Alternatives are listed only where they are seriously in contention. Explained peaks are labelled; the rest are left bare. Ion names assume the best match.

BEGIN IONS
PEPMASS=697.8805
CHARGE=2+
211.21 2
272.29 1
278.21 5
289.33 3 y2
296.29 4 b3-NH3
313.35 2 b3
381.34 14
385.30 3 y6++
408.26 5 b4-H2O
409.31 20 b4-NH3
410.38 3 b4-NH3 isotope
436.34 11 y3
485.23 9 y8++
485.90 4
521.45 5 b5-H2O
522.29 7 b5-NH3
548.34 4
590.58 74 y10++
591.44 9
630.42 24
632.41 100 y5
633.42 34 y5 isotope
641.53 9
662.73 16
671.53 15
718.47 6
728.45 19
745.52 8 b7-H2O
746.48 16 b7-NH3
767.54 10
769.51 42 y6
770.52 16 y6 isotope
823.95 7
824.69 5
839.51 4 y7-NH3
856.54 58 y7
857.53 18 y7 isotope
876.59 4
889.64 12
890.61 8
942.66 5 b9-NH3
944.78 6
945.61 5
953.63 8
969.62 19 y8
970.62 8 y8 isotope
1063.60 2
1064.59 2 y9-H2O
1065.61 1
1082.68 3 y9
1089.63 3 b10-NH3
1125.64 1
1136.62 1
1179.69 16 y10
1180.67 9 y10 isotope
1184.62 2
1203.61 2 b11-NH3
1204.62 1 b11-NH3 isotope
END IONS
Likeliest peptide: QSPILSHPVFNR, probability 99%
Mods: none
Molecular formula: C63H99N19O17
Calculated mass: 1393.7466 Da
Error: -0.1 ppm
Explained intensity: 72%
Observed mass: 1393.746 Da
Order not fixed by the main ion series: Q1-S2, P8-V9, N11-R12

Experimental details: Cleaved with trypsin. Recorded on LTQ Orbitrap Velos. Fragment m/z values are accurate only to about 0.5.